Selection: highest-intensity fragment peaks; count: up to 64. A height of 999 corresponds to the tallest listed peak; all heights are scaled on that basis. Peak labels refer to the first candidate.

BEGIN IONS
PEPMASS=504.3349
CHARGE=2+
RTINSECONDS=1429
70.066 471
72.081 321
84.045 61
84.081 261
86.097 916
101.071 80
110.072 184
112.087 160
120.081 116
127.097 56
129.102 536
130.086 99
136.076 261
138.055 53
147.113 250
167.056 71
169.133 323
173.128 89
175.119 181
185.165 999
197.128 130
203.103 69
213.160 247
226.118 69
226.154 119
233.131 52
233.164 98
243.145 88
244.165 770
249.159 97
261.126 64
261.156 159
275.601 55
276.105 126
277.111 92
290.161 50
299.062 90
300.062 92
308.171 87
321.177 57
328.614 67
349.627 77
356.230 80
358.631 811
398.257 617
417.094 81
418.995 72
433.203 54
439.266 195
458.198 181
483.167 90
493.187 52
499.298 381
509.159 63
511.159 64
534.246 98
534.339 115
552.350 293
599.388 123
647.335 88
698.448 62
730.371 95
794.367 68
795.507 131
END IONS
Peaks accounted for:
70.066 imm P
72.081 imm V
84.081 imm K-NH3
86.097 imm L/I
129.102 y1-H2O
130.086 y1-NH3
147.113 y1
169.133 internal-VP-CO
185.165 a2
197.128 internal-VP
213.160 b2
226.154 y2-H2O
243.145 internal-NK
244.165 y2
356.230 internal-NKI
398.257 y7²⁺
439.266 internal-PVNK
552.350 internal-PVNKI
599.388 y5
698.448 y6
795.507 y7
Shortlist:
1) LVPVNKIPK, 0.98
Modified residues: none
Calculated mass: 1006.6539 Da
Precursor mass error: +1.3 ppm
Intensity explained: 58%
Cleavages seen: 5 of 8
Residues whose order the peaks leave open: L1-V2, N5-I7

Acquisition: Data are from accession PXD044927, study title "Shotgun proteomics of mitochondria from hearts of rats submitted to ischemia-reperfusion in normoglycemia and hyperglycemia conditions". The sample material stems from Rattus norvegicus. Recorded for this sample: material: cardiac mitochondria; treatment: ex vivo ischemia-reperfusion; medium: hyperglycemic Krebs-Henseleit buffer. Enzyme: trypsin. Recorded on Q Exactive HF.